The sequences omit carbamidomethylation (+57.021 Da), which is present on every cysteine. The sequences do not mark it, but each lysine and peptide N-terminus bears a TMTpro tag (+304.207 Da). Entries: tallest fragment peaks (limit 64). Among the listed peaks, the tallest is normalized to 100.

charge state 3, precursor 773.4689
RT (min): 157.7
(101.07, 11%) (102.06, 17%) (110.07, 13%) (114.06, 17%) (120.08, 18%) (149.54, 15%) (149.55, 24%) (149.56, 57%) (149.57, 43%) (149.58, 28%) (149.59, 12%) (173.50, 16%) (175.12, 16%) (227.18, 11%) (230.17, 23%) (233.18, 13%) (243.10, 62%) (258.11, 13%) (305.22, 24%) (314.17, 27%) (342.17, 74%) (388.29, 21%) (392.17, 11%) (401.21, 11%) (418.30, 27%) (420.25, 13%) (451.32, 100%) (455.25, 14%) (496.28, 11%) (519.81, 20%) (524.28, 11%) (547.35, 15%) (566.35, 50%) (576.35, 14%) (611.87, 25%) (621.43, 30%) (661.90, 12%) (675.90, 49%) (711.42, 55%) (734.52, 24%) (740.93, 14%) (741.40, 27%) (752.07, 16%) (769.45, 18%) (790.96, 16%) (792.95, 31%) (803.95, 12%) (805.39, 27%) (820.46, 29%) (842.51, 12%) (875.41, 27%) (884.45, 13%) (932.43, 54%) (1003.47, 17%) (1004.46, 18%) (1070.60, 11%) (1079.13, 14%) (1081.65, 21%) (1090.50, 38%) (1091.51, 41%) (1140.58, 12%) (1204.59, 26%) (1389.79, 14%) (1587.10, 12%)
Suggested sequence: DKGEIAQAYIGLK, probability 99%
Molecular formula: C87[13C]21H179N19[15N]6O29
Calculated mass: 2317.3827 Da
Error: +0.9 ppm
Explained intensity: 28%
Organism: Mus musculus
Order not shown by the fragments: K2-E4, G11-L12
What each peak is: y1 at 451.32; y3 at 621.43; y4 at 734.52; b1 at 420.25; b4^2+ at 519.81; b5^2+ at 576.35; b6^2+ at 611.87; b7^2+ at 675.90; b8^2+ at 711.42; b9^2+ at 792.95; EIA internal at 314.17; Q immonium at 101.07; E immonium at 102.06; tag ion at 305.22

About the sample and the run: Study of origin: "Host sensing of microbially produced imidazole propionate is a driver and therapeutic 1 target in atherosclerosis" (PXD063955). The sample analysed here came from Mus musculus. enzyme=trypsin. For these measurements the instrument was Orbitrap Fusion and fragmentation was done by HCD.